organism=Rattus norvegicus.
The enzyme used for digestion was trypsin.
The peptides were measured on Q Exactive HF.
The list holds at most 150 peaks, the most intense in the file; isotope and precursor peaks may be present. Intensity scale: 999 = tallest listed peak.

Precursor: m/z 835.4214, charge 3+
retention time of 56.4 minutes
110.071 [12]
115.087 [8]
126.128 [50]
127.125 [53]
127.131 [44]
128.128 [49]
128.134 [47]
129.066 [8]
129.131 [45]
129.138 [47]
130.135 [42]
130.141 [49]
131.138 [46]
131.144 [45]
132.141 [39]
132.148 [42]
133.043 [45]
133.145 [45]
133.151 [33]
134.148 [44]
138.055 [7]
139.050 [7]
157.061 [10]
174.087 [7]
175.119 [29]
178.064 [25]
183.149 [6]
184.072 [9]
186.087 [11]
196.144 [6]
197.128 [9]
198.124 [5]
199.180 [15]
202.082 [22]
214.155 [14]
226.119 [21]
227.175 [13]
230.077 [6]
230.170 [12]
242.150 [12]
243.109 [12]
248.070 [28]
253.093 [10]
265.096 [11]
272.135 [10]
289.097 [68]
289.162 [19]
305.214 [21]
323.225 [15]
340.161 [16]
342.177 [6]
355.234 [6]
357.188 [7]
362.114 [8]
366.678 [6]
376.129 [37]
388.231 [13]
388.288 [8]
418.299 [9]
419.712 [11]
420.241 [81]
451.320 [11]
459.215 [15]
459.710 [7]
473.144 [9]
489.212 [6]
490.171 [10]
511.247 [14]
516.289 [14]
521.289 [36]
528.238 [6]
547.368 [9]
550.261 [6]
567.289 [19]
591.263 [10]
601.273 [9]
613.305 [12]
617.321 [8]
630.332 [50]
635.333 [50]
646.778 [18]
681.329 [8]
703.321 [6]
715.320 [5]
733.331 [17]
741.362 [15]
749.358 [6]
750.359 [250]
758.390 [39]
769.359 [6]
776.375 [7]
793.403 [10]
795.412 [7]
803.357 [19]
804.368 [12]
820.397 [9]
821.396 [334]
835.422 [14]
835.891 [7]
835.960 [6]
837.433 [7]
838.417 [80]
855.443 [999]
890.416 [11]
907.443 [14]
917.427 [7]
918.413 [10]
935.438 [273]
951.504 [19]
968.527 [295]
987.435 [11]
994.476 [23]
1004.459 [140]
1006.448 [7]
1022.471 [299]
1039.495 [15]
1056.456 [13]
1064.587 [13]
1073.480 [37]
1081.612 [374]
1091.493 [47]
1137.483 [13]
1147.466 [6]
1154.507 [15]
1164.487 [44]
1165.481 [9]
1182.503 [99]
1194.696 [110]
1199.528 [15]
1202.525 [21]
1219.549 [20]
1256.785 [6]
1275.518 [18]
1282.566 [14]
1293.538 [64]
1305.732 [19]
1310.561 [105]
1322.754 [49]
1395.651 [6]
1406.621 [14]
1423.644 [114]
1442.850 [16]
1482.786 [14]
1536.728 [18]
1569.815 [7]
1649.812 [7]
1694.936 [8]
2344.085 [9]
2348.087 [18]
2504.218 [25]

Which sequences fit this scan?
[+304.2071]-N[+0.9840]TNDANSC[+57.0215]QIIIPQNQVNR, probability 99%

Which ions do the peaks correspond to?
855.443 [y7]; 1081.612 [y9]; 821.396 [b5]; 1022.471 [b7]; 968.527 [y8]; 935.438 [b6]; 750.359 [b4]; 1004.459 [b7-H2O]; 1423.644 [b10]; 1194.696 [y10]; 1310.561 [b9]; 1182.503 [b8]; 420.241 [b1]; 838.417 [y7-NH3]; 289.097 [internal C[+57.0215]Q]; 1293.538 [b9-NH3]; 127.125 [reporter]; 635.333 [b3]; 630.332 [y5]; 126.128 [reporter]; 128.128 [reporter]; 130.141 [reporter]; 1322.754 [y11]; 129.138 [reporter]; 128.134 [reporter]; 131.138 [reporter]; 129.131 [reporter]; 131.144 [reporter]; 133.043 [Imm-C(cam)]; 133.145 [reporter]; 134.148 [reporter]; 127.131 [reporter]; 1164.487 [b8-H2O]; 130.135 [reporter]; 132.148 [reporter]; 758.390 [y6]; 132.141 [reporter]; 376.129 [internal SC[+57.0215]Q]; 521.289 [b2]; 133.151 [reporter]; 175.119 [y1]; 248.070 [internal SC[+57.0215]]; 994.476 [a7]; 202.082 [internal NS]; 226.119 [internal PQ]; 305.214 [intact tag]; 951.504 [y8-NH3]; 289.162 [y2]; 567.289 [internal PQNQV]; 1305.732 [y11-NH3]; 1536.728 [b11]; 733.331 [b4-NH3]; 340.161 [internal PQN]; 741.362 [y6-NH3]; 1154.507 [a8]; 199.180 [internal II-CO]; 1406.621 [b10-NH3]; 1482.786 [y12]; 907.443 [a6]; 214.155 [internal QI-CO]; 516.289 [y4]; 835.422 [precursor+++]; 1282.566 [a9]; 1064.587 [y9-NH3]; 388.231 [y3]; 227.175 [internal II]; 613.305 [y5-NH3]; 242.150 [internal QI]; 243.109 [internal QN]; 419.712 [y7-NH3++]; 186.087 [internal AN]; 490.171 [internal NSC[+57.0215]Q]; 793.403 [a5]; 918.413 [b6-NH3]; 272.135 [y2-NH3]; 184.072 [internal NS-H2O]; 1165.481 [b8-H2O isotope]; 617.321 [b3-H2O]; 362.114 [internal NSC[+57.0215]]; 681.329 [internal PQNQVN]; 917.427 [b6-H2O]; 1569.815 [y13]; 174.087 [internal NS-CO]; 1649.812 [b12]; 489.212 [internal SC[+57.0215]QI]; 1395.651 [a10]; 230.077 [internal ND]; 342.177 [internal NQV]; 355.234 [internal QII]; 198.124 [internal PQ-CO]

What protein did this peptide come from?
Rab GDP dissociation inhibitor alpha (Gdi1, P50398), residues 310 to 328 (not unique: other genes encoding it, 1).